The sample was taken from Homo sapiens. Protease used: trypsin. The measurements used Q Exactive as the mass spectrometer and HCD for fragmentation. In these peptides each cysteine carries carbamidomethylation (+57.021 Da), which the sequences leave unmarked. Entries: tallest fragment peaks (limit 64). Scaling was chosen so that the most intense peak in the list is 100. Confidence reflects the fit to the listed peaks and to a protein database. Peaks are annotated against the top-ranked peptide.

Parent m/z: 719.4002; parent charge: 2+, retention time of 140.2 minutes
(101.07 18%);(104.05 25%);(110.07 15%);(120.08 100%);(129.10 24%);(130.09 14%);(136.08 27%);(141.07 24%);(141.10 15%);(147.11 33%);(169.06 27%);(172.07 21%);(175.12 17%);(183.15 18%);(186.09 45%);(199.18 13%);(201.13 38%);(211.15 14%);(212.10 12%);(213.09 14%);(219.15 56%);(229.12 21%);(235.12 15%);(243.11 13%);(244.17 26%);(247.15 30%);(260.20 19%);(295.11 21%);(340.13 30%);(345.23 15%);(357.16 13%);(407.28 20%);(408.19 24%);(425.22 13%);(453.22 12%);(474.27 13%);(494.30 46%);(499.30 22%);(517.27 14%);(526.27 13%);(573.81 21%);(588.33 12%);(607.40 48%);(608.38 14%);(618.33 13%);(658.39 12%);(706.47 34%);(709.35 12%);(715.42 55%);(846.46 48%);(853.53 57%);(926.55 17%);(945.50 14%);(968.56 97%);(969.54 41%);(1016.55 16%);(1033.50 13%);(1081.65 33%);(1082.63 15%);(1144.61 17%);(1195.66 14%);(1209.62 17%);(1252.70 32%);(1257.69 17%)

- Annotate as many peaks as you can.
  {"120.08": "imm(F)", "129.10": "y1-H2O", "130.09": "y1-NH3", "147.11": "y1", "169.06": "b2-NH3", "186.09": "b2", "243.11": "b3", "260.20": "y2", "340.13": "b4-NH3", "357.16": "b4", "453.22": "b5-NH3", "494.30": "y4", "607.40": "y5", "618.33": "y11-NH3 2+", "706.47": "y6", "853.53": "y7", "968.56": "y8", "1081.65": "y9", "1195.66": "y10", "1252.70": "y11"}

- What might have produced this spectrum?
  {"ANGNLDFVLSFLK": "99%"}